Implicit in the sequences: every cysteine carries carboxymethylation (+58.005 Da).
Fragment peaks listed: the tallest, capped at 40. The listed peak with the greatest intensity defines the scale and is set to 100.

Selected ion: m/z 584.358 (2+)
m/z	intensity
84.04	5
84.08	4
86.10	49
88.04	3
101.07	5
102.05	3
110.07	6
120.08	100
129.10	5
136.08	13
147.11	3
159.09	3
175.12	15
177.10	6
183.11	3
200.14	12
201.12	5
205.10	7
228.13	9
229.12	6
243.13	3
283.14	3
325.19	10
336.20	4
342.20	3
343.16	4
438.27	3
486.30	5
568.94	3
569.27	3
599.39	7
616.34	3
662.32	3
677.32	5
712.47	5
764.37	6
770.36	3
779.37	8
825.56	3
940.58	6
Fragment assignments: 175.12 -> y1 +R, 486.30 -> y4 +PTL, 599.39 -> y5 +L, 712.47 -> y6 +I, 940.58 -> y8 +DL, 228.13 -> b2 +NL, 343.16 -> b3 +D, 200.14 -> a2, 342.20 -> int. LDL, 86.10 -> imm. L/I, 88.04 -> imm. D
Possible sequences: {"NLDLILPTLR": "high"}
Modified residues: none
Formula: C53H94N14O15
Theoretical neutral mass: 1166.7023 Da
Share of listed intensity explained: 34%
Observed mass: 1166.701 Da
Order taken from the database: N1-L2, P7-L9

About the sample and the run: Organisms in this study: Callithrix jacchus and Mus musculus. Conditions of this sample: health: normal; time: adult; extract: postsynaptic density fraction. The proteins had been digested by trypsin. MS instrument: Q Exactive HF-X | fragmentation: HCD.